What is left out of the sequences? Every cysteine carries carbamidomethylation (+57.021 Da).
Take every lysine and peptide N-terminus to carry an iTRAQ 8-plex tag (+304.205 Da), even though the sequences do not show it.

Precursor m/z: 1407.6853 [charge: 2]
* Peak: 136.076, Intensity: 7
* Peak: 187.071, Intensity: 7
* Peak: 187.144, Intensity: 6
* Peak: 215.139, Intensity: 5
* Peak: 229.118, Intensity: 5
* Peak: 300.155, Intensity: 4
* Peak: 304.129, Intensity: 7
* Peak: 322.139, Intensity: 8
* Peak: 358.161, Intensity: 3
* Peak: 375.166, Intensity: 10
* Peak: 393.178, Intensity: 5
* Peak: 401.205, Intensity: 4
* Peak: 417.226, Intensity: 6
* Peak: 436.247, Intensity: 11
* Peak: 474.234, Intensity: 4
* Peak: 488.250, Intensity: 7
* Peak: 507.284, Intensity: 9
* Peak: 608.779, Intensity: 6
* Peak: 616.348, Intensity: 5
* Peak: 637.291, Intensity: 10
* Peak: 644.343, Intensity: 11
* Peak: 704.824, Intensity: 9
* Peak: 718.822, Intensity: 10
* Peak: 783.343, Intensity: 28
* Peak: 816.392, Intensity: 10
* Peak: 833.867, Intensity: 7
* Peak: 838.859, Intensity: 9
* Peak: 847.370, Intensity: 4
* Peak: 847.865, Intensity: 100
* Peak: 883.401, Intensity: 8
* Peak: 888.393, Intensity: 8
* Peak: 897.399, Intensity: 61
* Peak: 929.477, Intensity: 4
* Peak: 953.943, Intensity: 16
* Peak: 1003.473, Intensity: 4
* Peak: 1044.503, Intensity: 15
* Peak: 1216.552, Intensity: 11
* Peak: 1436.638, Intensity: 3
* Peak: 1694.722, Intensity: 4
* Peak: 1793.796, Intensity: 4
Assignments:
b1+ +M: 436.25
b2+ +A: 507.28
b3+ +H: 644.34
b5+ +GD: 816.39
b6+ +L: 929.48
b7+ +D: 1044.50
b9+ +GD: 1216.55
b11+ +GY: 1436.64
b12++ +E: 783.34
b13+ +E: 1694.72
b13++: 847.87
b14+ +V: 1793.80
b14++: 897.40
b15++ +I: 953.94
b16++ +V: 1003.47
y2-H2O+: 229.12
b13-H2O++: 838.86
b14-H2O++: 888.39
a3+: 616.35
internal-GE: 187.07
internal-TI-CO: 187.14
internal-TI: 215.14
internal-IGE: 300.16
internal-GYT-H2O: 304.13
internal-GYT: 322.14
internal-EEV: 358.16
internal-AGYT: 393.18
internal-TIGE: 401.21
Y immonium: 136.08
Leading candidate: MAHGDLDGDGYEEVIVAGYTIGEV
Posterior probability: 0.99
Other contenders: none close
Modified residues: only the fixed ones; Formula: C116[13C]7H188N29[15N]O43S; Calculated mass: 2813.3372 Da; Bond coverage: 13 of 23; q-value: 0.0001; Protein: VCBS repeat-containing protein (C7M84_000902, A0A423TV81); Organism: Penaeus vannamei; Observed mass: 2813.356 Da

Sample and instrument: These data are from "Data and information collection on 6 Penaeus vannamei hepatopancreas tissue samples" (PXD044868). Sample species: Penaeus vannamei. Experimental condition: material: hepatopancreas; treatment: white spot syndrome virus infection; time: 12 h post infection. The proteins had been digested by trypsin. Instrument = Q Exactive HF.